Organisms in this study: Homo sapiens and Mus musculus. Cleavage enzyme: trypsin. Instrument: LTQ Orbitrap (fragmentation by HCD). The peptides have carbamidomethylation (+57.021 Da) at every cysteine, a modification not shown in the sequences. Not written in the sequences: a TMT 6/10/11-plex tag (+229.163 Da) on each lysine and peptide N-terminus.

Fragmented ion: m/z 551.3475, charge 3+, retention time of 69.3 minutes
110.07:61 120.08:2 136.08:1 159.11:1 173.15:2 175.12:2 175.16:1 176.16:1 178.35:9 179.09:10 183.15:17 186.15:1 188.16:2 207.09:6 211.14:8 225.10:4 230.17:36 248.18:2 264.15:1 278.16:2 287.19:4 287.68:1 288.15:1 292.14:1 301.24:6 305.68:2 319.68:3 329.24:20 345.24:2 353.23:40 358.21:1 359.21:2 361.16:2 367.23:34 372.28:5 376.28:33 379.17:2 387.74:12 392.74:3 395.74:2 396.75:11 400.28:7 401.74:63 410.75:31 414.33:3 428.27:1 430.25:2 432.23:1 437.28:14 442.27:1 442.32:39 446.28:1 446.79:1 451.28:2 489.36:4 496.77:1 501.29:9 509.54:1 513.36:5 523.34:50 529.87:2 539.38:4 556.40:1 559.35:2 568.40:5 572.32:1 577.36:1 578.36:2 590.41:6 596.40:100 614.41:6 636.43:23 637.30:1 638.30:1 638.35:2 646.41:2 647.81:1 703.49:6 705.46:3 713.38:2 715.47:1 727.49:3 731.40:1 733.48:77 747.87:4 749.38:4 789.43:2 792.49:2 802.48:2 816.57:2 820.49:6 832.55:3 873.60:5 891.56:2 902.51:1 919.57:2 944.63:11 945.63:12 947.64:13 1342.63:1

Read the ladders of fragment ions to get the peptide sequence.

With m/z 551.3475 and charge 3+, the precursor has a neutral mass of 1651.021 Da.

From the C-terminus, the y series, with water plus one proton (19.018) as its origin:
y1 376.28: +357.26 = K(+229.16)
y2 523.34: +147.06 = F
y3 636.43: +113.09 = L/I
y4 733.48: +97.05 = P
y5 832.55: +99.07 = V
What remains between the final y ion and the whole peptide (MH+)? 819.48 = an open gap

b ions in order from the N-terminus, measured from a proton (1.007):
b1 329.24: +328.23 = V with the terminal +229.16
b2 442.32: +113.08 = L/I
b3 539.38: +97.06 = P
b4 596.40: +57.02 = G
b6 820.49: +224.09 = a mass that would fit H + S

From these steps alone: VLPG<gap 224.09>VPLFK. Mass does not tell L from I, so L stands for either.

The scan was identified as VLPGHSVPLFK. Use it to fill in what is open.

HS accounts for the 224.09 gap (calc. 224.091).
Peptide mass: 1651.023 Da (calculated).

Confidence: confident, 99%
Peaks accounted for:
  376.28 y1
  523.34 y2
  636.43 y3
  733.48 y4
  832.55 y5
  329.24 b1
  442.32 b2
  539.38 b3
  596.40 b4
  367.23 b5++
  820.49 b6
  410.75 b6++
  715.47 y4-H2O
  802.48 b6-H2O
  401.74 b6-H2O++
  451.28 b7-H2O++
  301.24 a1
  414.33 a2
  568.40 a4
  792.49 a6
  183.15 LP-CO internal
  207.09 HS-H2O internal
  211.14 LP internal
  225.10 HS internal
  292.14 PGH internal
  358.21 PLF internal
  379.17 PGHS internal
  110.07 imm(H)
  120.08 imm(F)
  230.17 intact tag